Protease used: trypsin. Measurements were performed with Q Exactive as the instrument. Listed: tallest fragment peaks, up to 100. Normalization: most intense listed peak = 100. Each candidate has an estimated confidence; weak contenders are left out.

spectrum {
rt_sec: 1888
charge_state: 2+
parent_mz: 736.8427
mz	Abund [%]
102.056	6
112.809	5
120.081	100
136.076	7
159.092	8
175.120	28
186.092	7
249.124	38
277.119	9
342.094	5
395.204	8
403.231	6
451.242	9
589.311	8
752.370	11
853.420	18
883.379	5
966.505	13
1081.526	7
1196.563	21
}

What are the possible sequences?
FEDDITYWLN[Deamidated]R
Chance of being right: 98%

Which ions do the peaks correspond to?
- y1 +R, 175.120
- y3 +LN[Deamidated], 403.231
- y4 +W, 589.311
- y5 +Y, 752.370
- y6 +T, 853.420
- y7 +I, 966.505
- y8 +D, 1081.526
- y9 +D, 1196.563
- b2 +FE, 277.119
- a2, 249.124
- E immonium, 102.056
- F immonium, 120.081
- Y immonium, 136.076
- W immonium, 159.092

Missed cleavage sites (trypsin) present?
None were missed.